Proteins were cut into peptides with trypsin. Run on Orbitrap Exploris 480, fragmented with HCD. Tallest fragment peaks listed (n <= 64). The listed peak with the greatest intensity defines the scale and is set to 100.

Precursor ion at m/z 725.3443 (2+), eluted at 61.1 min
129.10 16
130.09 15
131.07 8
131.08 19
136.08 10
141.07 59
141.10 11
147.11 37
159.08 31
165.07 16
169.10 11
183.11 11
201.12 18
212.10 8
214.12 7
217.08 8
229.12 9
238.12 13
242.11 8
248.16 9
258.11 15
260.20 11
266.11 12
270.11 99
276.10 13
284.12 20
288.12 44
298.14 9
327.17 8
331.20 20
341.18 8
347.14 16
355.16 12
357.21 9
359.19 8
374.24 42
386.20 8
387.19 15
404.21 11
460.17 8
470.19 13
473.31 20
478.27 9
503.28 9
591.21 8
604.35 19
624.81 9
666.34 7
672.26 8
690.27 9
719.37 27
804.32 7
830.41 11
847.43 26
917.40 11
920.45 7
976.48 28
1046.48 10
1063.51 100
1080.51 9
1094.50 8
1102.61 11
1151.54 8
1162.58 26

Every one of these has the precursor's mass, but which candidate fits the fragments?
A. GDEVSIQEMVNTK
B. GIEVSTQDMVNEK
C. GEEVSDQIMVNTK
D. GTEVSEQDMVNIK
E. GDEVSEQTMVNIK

Choice D (GTEVSEQDMVNIK). The counts of b and y ions that match are 2 for A, 1 for B, 2 for C, 13 for D and 5 for E.

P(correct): 0.99
Fragment assignments: 129.10 is y1-H2O+; 130.09 is y1-NH3+; 131.08 is a2+; 141.07 is b2-H2O+; 147.11 is y1+; 159.08 is b2+; 201.12 is int(EV-CO); 214.12 is int(VN); 217.08 is int(SE); 229.12 is int(EV); 258.11 is int(EQ); 260.20 is y2+; 270.11 is b3-H2O+; 288.12 is b3+; 357.21 is y3-NH3+; 359.19 is a4+; 374.24 is y3+; 387.19 is b4+; 473.31 is y4+; 604.35 is y5+; 719.37 is y6+; 830.41 is y7-NH3+; 847.43 is y7+; 976.48 is y8+; 1046.48 is y9-NH3+; 1063.51 is y9+; 1162.58 is y10+